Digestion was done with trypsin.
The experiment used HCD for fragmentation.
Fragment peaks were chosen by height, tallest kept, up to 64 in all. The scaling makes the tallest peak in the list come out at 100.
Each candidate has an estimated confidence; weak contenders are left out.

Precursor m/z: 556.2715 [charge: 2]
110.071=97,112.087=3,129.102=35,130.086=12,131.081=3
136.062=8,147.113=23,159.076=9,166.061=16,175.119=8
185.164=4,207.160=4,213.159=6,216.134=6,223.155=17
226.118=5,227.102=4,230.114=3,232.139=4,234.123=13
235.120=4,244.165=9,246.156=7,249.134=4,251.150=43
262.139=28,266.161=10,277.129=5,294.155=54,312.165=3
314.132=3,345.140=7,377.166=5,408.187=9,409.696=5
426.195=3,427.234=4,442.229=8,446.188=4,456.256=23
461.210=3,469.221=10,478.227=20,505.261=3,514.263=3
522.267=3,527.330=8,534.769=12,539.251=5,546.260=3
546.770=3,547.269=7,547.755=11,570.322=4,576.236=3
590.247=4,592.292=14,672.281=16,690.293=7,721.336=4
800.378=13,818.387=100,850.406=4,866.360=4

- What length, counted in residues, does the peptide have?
  Number of residues: 9.

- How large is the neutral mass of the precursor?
  That works out to 1110.528 Da: (m/z − 1.00728) × 2.

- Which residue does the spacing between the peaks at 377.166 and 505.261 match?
  The observed gap, 128.095, agrees with the residue mass of lysine (K), 128.095.

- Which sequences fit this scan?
  (carb)-LHPESKDDK
Estimated confidence: 99%

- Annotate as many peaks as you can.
  818.387 -> y7, 110.071 -> Imm-H, 294.155 -> b2, 129.102 -> a1, 262.139 -> y2, 147.113 -> y1, 478.227 -> y8(2+), 672.281 -> internal PESKDD, 592.292 -> y5, 800.378 -> y7-18, 130.086 -> y1-17, 547.755 -> precursor-17(2+), 469.221 -> y8-18(2+), 266.161 -> a2, 442.229 -> internal PESK, 547.269 -> precursor-18(2+), 216.134 -> internal SK, 377.166 -> y3, 409.696 -> y7(2+), 227.102 -> internal PE, 850.406 -> b7, 721.336 -> y6, 235.120 -> internal HP, 446.188 -> internal SKDD, 314.132 -> internal PES, 505.261 -> y4

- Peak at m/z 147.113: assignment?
  The signal at m/z 147.113 is annotated y1: the last residue (K), charge 1+.

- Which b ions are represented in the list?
  b2 and b7.

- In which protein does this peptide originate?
  T-complex protein 1 subunit alpha (TCP1, P17987), residues 533 to 541.

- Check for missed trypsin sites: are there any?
  1, namely after K6.